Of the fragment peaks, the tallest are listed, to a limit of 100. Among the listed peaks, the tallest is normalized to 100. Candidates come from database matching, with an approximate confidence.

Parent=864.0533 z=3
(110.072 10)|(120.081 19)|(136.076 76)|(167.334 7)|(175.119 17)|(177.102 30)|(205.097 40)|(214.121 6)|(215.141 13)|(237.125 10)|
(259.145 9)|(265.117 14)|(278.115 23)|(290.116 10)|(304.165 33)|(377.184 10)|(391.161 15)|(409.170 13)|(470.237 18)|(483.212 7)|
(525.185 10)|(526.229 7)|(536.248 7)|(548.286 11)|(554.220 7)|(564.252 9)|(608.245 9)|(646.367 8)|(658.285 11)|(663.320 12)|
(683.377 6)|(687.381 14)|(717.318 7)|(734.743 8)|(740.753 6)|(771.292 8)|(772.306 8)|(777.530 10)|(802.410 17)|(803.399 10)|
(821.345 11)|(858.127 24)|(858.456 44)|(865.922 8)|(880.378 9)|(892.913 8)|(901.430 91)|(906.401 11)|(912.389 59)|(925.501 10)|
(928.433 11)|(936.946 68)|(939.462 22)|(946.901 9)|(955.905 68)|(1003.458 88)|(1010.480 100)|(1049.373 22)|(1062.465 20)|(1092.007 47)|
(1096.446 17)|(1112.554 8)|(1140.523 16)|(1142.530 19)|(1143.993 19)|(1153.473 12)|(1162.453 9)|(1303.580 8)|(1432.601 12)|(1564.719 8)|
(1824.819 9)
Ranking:
1. GFVYNVSPYMEYHPGGEDELMR: very high, 99%
Mods: none
Formula: C116H164N28O36S2
Calculated mass: 2589.1304 Da
Error: +2.9 ppm
Cleavages seen: 13 of 21
Source protein: Cytochrome b5 reductase 4 (Cyb5r4, Q3TDX8)
Residues: 77-98
Organism: Mus musculus
Order taken from the database: G1-F2, N5-V6, P8-M10, G15-E17, E19-M21
Assigned peaks: 175.119 is y1+ | 548.286 is y4+ | 663.320 is y5+ | 906.401 is y8+ | 1003.458 is y9+ | 1140.523 is y10+ | 1303.580 is y11+ | 1432.601 is y12+ | 912.389 is y15++ | 955.905 is y16++ | 1062.465 is y18++ | 1143.993 is y19++ | 205.097 is b2+ | 304.165 is b3+ | 946.901 is y16-H2O++ | 564.252 is b5-NH3+ | 177.102 is a2+ | 214.121 is NV internal | 278.115 is YN internal | 377.184 is VYN internal | 110.072 is Imm-H | 120.081 is Imm-F | 136.076 is Imm-Y

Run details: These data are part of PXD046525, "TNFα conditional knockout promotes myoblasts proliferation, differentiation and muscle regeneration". Sample organism: Mus musculus. Recorded for this sample: material: primary myoblasts; genotype: floxed control (Tnf flox); time: 2 days differentiation; extract: cytoplasmic protein fraction. Cleavage enzyme: trypsin. The measurements used Orbitrap Exploris 480 as the mass spectrometer and HCD for fragmentation.